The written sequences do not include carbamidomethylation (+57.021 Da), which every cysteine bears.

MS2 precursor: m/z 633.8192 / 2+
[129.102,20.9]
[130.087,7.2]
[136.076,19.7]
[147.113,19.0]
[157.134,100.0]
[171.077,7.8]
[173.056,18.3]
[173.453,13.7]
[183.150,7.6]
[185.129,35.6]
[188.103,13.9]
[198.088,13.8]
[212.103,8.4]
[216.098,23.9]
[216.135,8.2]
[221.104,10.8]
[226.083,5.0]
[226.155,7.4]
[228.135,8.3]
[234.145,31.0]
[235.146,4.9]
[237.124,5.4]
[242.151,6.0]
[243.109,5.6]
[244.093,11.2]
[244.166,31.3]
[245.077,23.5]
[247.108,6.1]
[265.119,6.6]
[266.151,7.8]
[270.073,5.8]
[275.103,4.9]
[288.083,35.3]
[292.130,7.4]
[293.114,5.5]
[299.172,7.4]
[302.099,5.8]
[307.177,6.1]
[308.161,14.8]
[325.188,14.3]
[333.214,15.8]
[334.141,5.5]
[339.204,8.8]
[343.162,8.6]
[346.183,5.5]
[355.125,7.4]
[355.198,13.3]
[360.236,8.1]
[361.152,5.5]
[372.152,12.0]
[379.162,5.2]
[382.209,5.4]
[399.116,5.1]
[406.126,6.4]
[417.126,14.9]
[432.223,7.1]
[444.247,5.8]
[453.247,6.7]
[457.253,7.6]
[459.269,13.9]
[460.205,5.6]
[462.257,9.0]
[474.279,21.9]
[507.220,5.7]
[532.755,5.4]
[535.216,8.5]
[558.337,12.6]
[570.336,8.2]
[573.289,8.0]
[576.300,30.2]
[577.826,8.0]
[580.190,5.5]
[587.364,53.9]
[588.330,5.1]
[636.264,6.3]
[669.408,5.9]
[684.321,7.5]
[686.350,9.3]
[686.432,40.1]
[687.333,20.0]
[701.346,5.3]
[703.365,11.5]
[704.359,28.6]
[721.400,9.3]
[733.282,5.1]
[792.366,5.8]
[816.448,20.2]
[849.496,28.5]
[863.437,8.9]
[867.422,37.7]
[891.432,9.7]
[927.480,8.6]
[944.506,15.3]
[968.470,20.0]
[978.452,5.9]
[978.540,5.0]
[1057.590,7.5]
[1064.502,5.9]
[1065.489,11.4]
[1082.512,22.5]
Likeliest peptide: ALNTYQNEVSK, 99%
Mods: none; Chemical formula: C54H87N15O20; Monoisotopic mass: 1265.6252 Da; Precursor mass error: -1.1 ppm; Backbone bonds with an ion: 9 of 10; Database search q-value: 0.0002; Source protein: Ion-translocating oxidoreductase complex subunit G (rnfG, D5RF78); Protein positions: 167-177; Measured neutral mass: 1265.624 Da
Identified fragments: y(1) (147.113), y(2) (234.145), y(3) (333.214), y(4) (462.257), y(5) (576.300), y(6) (704.359), y(7) (867.422), y(8) (968.470), y(9) (1082.512), b(2) (185.129), b(3) (299.172), y(1)-H2O (129.102), y(1)-NH3 (130.087), y(2)-H2O (216.135), y(4)-H2O (444.247), y(6)-H2O (686.350), y(6)-NH3 (687.333), y(9)-H2O (1064.502), y(9)-NH3 (1065.489), y(9)-H2O²⁺ (532.755), b(4)-H2O (382.209), a(2) (157.134), internal NEV (343.162), internal NTY-H2O (361.152), internal QNE (372.152), internal NTY (379.162), internal NTYQ (507.220), internal YQNE (535.216), Imm-Y (136.076)

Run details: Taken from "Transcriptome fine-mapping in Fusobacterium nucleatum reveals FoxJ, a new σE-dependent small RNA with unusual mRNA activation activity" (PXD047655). Species: Fusobacterium nucleatum subsp. nucleatum ATCC 23726. The study maps transcript 5' and 3' ends in Fusobacterium nucleatum and characterises FoxJ, a sigma E-dependent small RNA. Proteomics compared cells overexpressing FoxJ from a plasmid with empty-plasmid controls, by analysis of an excised SDS gel band and by label-free total proteome analysis. Sample details: strain: ATCC 23726; material: cells; genome: NZ_CP028109.1. The sample was digested using trypsin. Fragmentation by HCD; spectra measured on Orbitrap Fusion.